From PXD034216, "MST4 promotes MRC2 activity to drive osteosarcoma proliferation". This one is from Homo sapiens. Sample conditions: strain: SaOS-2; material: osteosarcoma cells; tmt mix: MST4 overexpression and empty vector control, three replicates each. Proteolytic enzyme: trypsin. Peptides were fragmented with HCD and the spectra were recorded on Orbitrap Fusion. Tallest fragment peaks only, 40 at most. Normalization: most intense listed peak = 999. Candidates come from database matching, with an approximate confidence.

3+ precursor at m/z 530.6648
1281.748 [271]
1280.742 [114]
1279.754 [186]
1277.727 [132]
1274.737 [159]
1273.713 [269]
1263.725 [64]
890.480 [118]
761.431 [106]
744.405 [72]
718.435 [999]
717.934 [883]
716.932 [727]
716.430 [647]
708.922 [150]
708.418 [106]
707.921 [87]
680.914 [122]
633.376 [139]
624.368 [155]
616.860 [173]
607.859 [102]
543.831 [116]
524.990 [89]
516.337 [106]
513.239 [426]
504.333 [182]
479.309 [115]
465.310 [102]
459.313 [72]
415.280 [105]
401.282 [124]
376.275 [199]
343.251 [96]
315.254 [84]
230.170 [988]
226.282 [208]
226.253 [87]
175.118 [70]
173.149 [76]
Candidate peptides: {"[+229.1629]-LK[+229.1629]EQEQK[+229.1629]": "98%"}
Modifications: a TMT 6/10/11-plex tag on the N-terminus, a TMT 6/10/11-plex tag on K2 and a TMT 6/10/11-plex tag on K7
Molecular formula: C62[13C]12H127N14[15N]3O20
Precursor error: -2.0 ppm
Explained intensity: 30%
What each peak is: 376.275 -> y1; 504.333 -> y2; 633.376 -> y3; 761.431 -> y4; 890.480 -> y5; 624.368 -> y6++; 343.251 -> b1; 415.280 -> b3++; 479.309 -> b4++; 543.831 -> b5++; 607.859 -> b6++; 744.405 -> y4-NH3; 315.254 -> a1; 524.990 -> p-NH3+++; 230.170 -> whole tag